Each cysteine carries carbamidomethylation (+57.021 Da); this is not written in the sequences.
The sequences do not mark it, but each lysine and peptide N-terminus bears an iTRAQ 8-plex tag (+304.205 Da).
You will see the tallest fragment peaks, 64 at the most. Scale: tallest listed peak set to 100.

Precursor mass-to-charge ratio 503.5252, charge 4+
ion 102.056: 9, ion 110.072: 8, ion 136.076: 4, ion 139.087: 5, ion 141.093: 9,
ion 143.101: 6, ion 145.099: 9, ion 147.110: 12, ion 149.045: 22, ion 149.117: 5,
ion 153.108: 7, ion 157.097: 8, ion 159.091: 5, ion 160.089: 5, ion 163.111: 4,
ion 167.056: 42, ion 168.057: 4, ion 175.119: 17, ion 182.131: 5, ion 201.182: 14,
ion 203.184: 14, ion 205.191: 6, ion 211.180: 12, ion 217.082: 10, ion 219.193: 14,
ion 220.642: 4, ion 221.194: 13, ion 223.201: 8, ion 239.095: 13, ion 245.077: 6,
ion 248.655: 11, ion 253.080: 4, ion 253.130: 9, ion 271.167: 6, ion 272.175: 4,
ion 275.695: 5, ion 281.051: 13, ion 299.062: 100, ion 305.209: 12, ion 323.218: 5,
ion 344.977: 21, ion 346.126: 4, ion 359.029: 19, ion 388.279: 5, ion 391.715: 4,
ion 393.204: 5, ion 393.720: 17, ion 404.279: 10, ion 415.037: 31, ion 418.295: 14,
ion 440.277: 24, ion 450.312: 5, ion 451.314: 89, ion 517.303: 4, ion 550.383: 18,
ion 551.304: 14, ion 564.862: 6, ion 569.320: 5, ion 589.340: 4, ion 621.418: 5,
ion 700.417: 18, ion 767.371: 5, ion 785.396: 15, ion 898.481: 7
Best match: YTTDLFTDEAVK [near certain]
Mods: only the fixed ones; Precursor error: -2.7 ppm; Cleavages seen: 6 of 11; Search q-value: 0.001; Precursor neutral mass: 2010.072 Da; Order taken from the database: Y1-T2, T3-D4, F6-E9
Ion assignments: 102.056 (imm(E)), 136.076 (imm(Y)), 275.695 (y2++), 305.209 (tag ion), 440.277 (a1), 451.314 (y1), 550.383 (y2), 551.304 (b2-H2O), 569.320 (b2), 621.418 (y3), 767.371 (b4-H2O), 785.396 (b4), 898.481 (b5)

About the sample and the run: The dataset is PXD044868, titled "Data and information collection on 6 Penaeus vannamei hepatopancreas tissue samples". Species sampled: Penaeus vannamei. Sample details: material: hepatopancreas; treatment: white spot syndrome virus infection; time: 12 h post infection. The peptides come from proteins digested with trypsin. The measurements were made on Q Exactive HF.